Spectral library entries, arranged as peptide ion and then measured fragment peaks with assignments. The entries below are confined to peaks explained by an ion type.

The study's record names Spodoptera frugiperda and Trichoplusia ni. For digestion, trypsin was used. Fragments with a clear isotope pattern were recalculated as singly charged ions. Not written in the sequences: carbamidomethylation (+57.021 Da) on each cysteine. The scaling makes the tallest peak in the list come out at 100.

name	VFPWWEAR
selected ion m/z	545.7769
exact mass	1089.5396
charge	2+
peak_mz,Int. (%),ion
120.081,18,F immonium
159.091,2,W immonium
175.119,2,y1
219.150,20,a2
246.157,6,y2
247.145,2,b2
256.144,9,PW-CO internal
284.140,9,PW internal
375.197,2,y3
561.279,36,y4
599.262,2,PWWE internal
747.357,33,y5
844.409,100,y6
How sure: 0.99

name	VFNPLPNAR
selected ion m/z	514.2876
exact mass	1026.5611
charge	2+
peak_mz,Int. (%),ion
120.081,26,F immonium
175.119,5,y1
183.149,4,PL-CO internal
211.144,2,PL internal
212.103,4,NP internal
219.150,29,a2
247.144,19,b2
262.119,9,FN internal
325.188,3,NPL internal
361.188,6,b3
391.221,2,y7(2+)
440.228,6,b4-H2O
457.252,36,y4
570.335,7,y5
667.389,100,y6
764.405,3,b7-H2O
781.433,46,y7
How sure: 0.98